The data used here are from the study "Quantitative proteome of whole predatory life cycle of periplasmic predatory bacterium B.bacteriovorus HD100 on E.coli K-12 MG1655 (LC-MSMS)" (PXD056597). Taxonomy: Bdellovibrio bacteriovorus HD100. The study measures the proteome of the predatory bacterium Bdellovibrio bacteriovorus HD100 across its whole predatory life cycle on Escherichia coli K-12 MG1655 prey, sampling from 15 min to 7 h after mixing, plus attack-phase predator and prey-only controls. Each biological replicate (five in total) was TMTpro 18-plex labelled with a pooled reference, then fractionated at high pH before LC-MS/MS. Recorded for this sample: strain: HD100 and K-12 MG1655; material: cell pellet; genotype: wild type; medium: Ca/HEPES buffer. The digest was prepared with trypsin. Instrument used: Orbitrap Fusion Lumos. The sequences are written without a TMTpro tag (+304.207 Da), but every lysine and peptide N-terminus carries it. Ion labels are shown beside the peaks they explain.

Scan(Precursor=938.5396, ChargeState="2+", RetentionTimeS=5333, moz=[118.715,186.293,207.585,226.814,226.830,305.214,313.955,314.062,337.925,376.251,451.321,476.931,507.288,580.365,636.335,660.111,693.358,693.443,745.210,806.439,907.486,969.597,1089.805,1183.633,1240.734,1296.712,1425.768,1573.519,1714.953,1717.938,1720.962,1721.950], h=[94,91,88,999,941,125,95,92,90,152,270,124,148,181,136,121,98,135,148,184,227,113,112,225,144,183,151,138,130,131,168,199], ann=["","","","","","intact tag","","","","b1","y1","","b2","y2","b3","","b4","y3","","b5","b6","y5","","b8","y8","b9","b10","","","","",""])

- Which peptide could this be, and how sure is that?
  AMEGLTYLLEK 99%